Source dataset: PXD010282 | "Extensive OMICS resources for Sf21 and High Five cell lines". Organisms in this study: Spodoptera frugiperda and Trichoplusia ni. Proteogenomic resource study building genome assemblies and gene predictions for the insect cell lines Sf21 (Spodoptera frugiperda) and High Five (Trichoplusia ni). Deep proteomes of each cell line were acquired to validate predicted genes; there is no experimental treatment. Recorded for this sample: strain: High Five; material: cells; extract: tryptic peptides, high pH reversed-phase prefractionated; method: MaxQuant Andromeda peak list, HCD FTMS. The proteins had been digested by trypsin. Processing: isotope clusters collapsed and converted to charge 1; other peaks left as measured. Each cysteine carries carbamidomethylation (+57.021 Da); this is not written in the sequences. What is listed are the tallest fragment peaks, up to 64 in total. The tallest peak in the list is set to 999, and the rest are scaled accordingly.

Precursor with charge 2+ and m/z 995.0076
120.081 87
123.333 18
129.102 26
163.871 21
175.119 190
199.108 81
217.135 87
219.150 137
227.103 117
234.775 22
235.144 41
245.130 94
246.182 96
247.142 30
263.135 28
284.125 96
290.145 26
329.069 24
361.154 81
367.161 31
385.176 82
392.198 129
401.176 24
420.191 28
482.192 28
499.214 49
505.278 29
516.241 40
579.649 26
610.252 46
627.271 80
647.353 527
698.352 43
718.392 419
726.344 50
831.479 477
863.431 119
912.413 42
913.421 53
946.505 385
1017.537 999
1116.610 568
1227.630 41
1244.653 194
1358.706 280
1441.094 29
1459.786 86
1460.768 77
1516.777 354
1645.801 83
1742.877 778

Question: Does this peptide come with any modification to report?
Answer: None.

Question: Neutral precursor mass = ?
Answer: 1988.001 Da; that is (m/z − 1.00728) times 2.

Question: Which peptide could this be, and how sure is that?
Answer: VFPEGTNQVADIAPIFDR - almost certain, 99%

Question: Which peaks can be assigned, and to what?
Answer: 120.081 -> imm F | 175.119 -> y1 | 199.108 -> int PE-CO | 217.135 -> int FP-CO | 219.150 -> a2 | 227.103 -> int PE | 245.130 -> int FP | 247.142 -> b2 | 284.125 -> int PEG | 290.145 -> y2 | 401.176 -> int GTNQ | 420.191 -> y3-NH3 | 499.214 -> int PEGTN | 627.271 -> int PEGTNQ | 647.353 -> y5 | 718.392 -> y6 | 831.479 -> y7 | 863.431 -> y16-NH3++ | 946.505 -> y8 | 1017.537 -> y9 | 1116.610 -> y10 | 1227.630 -> y11-NH3 | 1244.653 -> y11 | 1358.706 -> y12 | 1516.777 -> y14 | 1645.801 -> y15 | 1742.877 -> y16

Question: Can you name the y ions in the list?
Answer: y1, y2, y5, y6, y7, y8, y9, y10, y11, y12, y14, y15 and y16.

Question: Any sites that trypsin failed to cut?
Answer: Count: 0.